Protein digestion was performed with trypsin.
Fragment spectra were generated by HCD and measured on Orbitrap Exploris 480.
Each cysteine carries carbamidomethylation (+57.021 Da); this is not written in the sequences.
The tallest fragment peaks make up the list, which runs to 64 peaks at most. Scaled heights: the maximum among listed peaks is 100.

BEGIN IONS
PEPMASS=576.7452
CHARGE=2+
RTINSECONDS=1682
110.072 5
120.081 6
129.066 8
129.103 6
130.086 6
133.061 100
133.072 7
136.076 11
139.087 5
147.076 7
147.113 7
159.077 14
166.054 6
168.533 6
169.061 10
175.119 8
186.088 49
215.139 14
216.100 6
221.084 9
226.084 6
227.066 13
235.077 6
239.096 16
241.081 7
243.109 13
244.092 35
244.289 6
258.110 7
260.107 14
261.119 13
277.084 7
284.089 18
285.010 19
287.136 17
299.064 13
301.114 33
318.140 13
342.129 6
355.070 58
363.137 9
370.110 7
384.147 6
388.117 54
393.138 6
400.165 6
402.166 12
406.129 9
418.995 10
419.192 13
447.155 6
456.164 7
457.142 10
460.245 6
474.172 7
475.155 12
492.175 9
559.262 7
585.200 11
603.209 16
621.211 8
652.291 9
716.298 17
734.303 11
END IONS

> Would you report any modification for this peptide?
Yes. Mods: oxidation on M3.

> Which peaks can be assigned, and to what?
* 133.061 = y1
* 388.117 = b3-H2O
* 186.088 = GQ internal
* 244.092 = y2-NH3
* 301.114 = y3-NH3
* 716.298 = b6-H2O
* 287.136 = TGQ internal
* 603.209 = b5-H2O
* 159.077 = TG internal
* 215.139 = LT internal
* 419.192 = y4
* 261.119 = y2
* 318.140 = y3
* 243.109 = y2-H2O
* 402.166 = y4-NH3
* 475.155 = b4-H2O
* 734.303 = b6
* 406.129 = b3
* 492.175 = EM[Oxidation]SQ internal
* 621.211 = b5
* 277.084 = EM[Oxidation] internal
* 241.081 = b2-H2O
* 235.077 = M[Oxidation]S internal
* 342.129 = b3-CH4SO

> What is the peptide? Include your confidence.
EEM[Oxidation]SQLTGQN, near certain

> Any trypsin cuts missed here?
Zero missed sites.

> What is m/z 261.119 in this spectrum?
m/z 261.119 is y2: the last 2 residues (QN), charge 1+.

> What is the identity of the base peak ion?
m/z 133.061 is y1: the last residue (N), charge 1+.

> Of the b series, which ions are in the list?
b3, b5 and b6.